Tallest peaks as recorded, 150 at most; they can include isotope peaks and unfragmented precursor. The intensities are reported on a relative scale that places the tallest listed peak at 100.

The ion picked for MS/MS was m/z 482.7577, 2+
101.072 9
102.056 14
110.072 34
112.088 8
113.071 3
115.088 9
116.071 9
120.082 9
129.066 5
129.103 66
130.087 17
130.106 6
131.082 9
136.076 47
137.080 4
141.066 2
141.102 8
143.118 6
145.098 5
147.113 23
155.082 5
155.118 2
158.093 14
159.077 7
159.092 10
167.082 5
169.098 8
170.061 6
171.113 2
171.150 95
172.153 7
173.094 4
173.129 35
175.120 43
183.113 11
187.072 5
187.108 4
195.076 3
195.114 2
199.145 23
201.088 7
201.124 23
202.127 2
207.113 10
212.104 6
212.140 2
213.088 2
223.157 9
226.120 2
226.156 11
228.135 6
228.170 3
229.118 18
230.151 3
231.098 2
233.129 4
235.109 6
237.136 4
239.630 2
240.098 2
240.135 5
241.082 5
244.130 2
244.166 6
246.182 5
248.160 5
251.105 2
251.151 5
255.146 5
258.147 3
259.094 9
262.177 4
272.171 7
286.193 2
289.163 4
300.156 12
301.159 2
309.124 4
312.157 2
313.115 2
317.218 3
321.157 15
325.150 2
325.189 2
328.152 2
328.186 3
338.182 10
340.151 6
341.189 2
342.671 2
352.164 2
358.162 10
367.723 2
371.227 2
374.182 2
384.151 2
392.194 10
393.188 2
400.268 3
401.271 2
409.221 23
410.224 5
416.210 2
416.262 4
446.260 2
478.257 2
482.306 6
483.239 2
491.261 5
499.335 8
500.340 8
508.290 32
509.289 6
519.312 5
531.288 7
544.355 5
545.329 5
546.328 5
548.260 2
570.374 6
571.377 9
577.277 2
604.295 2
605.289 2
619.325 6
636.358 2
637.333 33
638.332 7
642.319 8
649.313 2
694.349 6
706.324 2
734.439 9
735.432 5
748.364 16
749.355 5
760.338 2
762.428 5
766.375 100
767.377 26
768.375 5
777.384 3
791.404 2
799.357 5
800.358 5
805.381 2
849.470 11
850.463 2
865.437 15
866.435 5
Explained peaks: {"175.120": "y1", "338.182": "y2", "409.221": "y3", "508.290": "y4", "637.333": "y5", "766.375": "y6", "865.437": "y7", "199.145": "b2", "328.186": "b3", "158.093": "y1-NH3", "321.157": "y2-NH3", "392.194": "y3-NH3", "491.261": "y4-NH3", "619.325": "y5-H2O", "748.364": "y6-H2O", "749.355": "y6-NH3", "171.150": "a2", "143.118": "int VA-CO", "171.113": "int VA", "201.124": "int VE-CO", "207.113": "int AY-CO", "229.118": "int VE", "231.098": "int EE-CO", "235.109": "int AY", "241.082": "int EE-H2O", "259.094": "int EE", "300.156": "int EVA", "340.151": "int VEE-H2O", "358.162": "int VEE", "102.056": "E immonium", "112.088": "R-NH3 immonium", "136.076": "Y immonium", "137.080": "Y immonium 13C", "172.153": "a2 13C", "202.127": "int VE-CO 13C", "301.159": "int EVA 13C", "410.224": "y3 13C", "509.289": "y4 13C", "638.332": "y5 13C", "767.377": "y6 13C", "768.375": "y6 13C2", "866.435": "y7 13C"}
Plausible peptides:
- VVEEVAYR (prob. 99%)
Molecular formula: C43H69N11O14
Calculated mass: 963.5025 Da
Precursor error: -1.8 ppm
Intensity explained: 52%
Bonds covered: 7 of 7
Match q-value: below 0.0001
Taxon: Neurospora crassa
Neutral mass: 963.501 Da

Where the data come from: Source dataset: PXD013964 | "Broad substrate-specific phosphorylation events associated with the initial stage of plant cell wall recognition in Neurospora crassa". Organism of origin: Neurospora crassa. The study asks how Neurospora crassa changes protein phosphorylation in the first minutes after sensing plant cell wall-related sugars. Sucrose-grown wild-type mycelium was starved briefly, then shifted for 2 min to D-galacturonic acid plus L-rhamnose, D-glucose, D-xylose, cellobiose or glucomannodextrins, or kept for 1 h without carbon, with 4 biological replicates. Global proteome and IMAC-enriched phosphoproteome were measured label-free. Conditions of this sample: strain: FGSC 2489; genotype: wild type; medium: Vogel's salts, pre-grown on 2% sucrose; treatment: cellobiose; dose: 0.5%; time: 2 minute. The digestion used trypsin. For these measurements the instrument was Q Exactive.